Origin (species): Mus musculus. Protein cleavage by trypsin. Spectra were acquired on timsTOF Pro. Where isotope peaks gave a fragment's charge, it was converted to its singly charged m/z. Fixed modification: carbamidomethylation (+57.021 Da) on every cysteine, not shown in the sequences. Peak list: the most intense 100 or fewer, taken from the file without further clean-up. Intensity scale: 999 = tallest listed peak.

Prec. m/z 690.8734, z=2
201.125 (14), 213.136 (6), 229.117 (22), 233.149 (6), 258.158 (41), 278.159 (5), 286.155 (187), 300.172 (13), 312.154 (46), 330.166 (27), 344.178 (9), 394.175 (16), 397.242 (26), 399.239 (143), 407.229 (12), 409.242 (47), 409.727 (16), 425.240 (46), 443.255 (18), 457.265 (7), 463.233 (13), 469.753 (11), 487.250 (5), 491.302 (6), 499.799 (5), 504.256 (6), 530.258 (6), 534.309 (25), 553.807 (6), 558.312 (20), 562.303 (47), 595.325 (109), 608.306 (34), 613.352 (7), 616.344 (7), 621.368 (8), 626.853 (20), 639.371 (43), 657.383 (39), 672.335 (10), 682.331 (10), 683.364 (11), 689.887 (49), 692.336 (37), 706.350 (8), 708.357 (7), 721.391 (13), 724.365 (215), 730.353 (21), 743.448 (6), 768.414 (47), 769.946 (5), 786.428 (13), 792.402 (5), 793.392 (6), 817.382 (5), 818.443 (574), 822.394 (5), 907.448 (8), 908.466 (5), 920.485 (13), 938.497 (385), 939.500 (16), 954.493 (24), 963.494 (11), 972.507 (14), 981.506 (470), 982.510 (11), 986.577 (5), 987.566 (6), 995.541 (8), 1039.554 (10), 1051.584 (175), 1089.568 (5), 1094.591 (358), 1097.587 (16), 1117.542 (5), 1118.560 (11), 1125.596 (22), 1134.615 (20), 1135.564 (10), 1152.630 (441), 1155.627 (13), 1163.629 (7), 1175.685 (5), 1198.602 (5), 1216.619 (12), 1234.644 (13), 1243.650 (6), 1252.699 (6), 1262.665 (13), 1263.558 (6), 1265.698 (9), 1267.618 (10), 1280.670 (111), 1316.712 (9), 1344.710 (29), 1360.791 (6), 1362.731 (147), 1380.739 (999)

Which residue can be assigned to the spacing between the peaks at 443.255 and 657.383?
The spacing of 214.128 matches lysine (K) with hydroxyisobutyrylation, whose residue mass is 214.132.

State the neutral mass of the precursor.
Take the m/z, subtract 1.00728, multiply what remains by 2, and you get 1379.732 Da.

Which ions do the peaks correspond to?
{"201.125": "a2", "229.117": "b2", "312.154": "b3-18", "330.166": "b3", "409.242": "y3", "425.240": "b4-18", "443.255": "b4", "457.265": "int. IK(+86.04)E", "469.753": "y6^2", "530.258": "int. K(+86.04)EW", "558.312": "int. TIK(+86.04)E", "595.325": "y4", "639.371": "b5-18", "657.383": "b5", "706.350": "y5-18", "724.365": "y5", "768.414": "b6-18", "786.428": "b6", "920.485": "y6-18", "938.497": "y6", "939.500": "y6 iso1", "954.493": "b7-18", "972.507": "b7", "1051.584": "y7", "1117.542": "b8-18", "1134.615": "y8-18", "1135.564": "b8", "1152.630": "y8", "1216.619": "b9-18", "1234.644": "b9", "1380.739": "p"}

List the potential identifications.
{"EVTIK(+86.04)EWYVK": 0.90}

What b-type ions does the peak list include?
b2, b3, b4, b5, b6, b7, b8 and b9.

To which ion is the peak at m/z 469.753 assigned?
m/z 469.753 is labelled y6^2, which refers to the last 6 residues (KEWYVK), charge 2+.

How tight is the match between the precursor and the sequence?
With a calculated m/z of 690.8741, the error comes to -1.0 ppm.

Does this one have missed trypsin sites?
No site was missed.